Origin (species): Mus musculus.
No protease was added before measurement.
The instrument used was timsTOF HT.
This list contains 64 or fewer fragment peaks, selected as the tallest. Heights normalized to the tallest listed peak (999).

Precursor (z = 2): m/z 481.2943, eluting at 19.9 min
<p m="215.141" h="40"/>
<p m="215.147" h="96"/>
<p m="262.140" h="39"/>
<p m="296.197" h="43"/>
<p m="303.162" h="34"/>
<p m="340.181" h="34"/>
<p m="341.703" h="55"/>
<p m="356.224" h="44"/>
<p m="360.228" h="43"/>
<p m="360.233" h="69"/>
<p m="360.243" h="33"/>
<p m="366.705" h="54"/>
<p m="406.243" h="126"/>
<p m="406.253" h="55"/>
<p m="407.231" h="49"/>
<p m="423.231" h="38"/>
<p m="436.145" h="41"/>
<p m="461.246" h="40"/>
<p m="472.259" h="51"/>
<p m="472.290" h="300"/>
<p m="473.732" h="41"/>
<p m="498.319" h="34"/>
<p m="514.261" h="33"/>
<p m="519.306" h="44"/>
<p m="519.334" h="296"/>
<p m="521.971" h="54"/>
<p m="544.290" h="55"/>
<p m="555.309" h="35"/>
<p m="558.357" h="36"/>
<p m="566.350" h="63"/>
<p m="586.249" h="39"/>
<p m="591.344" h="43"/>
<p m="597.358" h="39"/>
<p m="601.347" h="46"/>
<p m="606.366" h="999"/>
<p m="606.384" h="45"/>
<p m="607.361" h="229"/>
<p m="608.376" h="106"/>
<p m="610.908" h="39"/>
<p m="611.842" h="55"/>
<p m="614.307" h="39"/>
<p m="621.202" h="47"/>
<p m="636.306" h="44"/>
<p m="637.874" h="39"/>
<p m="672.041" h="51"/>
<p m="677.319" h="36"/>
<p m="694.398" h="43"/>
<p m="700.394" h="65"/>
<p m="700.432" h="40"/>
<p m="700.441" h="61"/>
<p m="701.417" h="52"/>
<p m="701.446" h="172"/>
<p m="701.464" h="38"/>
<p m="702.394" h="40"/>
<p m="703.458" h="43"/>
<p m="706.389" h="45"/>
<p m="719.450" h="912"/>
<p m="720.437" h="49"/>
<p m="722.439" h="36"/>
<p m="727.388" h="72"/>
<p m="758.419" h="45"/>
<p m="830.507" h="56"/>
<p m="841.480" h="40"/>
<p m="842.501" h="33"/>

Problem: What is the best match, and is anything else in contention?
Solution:
  EIISLMKK: very strong

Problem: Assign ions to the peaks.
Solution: a2 at 215.141, b3 at 356.224, y6(2+) at 360.228, y3 at 406.253, p-H2O(2+) at 472.290, y4 at 519.334, y5 at 606.366, y6-H2O at 701.446, y6 at 719.450

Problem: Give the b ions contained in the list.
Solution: b3.

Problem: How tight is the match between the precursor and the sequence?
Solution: Calculated m/z 481.2912 implies an error of +6.5 ppm.

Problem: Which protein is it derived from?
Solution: Lysosomal acid lipase/cholesteryl ester hydrolase (Lipa, Q9Z0M5), residues 388 to 395.

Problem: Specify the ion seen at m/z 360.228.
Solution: m/z 360.228 represents y6(2+), namely the last 6 residues (ISLMKK), charge 2+.